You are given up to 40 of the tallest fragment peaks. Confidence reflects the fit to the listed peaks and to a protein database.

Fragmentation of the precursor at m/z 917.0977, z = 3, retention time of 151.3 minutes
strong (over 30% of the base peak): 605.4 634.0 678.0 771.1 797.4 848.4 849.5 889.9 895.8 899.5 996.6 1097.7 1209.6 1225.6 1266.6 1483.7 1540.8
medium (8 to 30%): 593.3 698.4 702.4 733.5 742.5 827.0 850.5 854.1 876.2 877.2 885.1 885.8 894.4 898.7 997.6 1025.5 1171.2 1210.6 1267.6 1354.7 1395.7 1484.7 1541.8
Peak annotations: y(5) (593.3), y(7) +GM(+15.99) (797.4), y(9) +ID (1025.5), y(11) +PS (1209.6), y(11)++ (605.4), y(12) +G (1266.6), y(12)++ (634.0), y(13) +E (1395.7), y(13)++ (698.4), y(15)++ +QE (827.0), b(5) (702.4), b(7) +FF (996.6), b(8) +T (1097.7), b(9) +Q (1225.6), b(10) +E (1354.7), b(10)++ (678.0), b(11) +E (1483.7), b(11)++ (742.5), b(12) +G (1540.8), b(12)++ (771.1), y(8)-H2O (894.4), b(11)-H2O++ (733.5), b(14)-H2O++ (854.1), b(20)-H2O++ (1171.2), b(7) M+1 (997.6), y(11) M+1 (1210.6), y(12) M+1 (1267.6), b(11) M+1 (1484.7), b(12) M+1 (1541.8)
Leading candidate: (+229.16)-SVASQFFTQEEGPSIDGM(+15.99)TTSER [99%]
PTMs: a TMT 6/10/11-plex tag on the N-terminus and oxidation on M18
Chemical formula: C113[13C]4H182N29[15N]O44S
Bonds covered: 10 of 22
Taxon: Mus musculus
Residues whose order the peaks leave open: S1-Q5, P13-S14, I15-D16, G17-M18, T19-R23

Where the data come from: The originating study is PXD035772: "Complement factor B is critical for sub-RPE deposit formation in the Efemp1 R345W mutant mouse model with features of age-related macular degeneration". The biological material was derived from Mus musculus. Proteins were cut into peptides with trypsin. How were the spectra acquired? On Orbitrap Fusion Lumos, using CID. Fragment masses are of low resolution, good to about 0.5 m/z.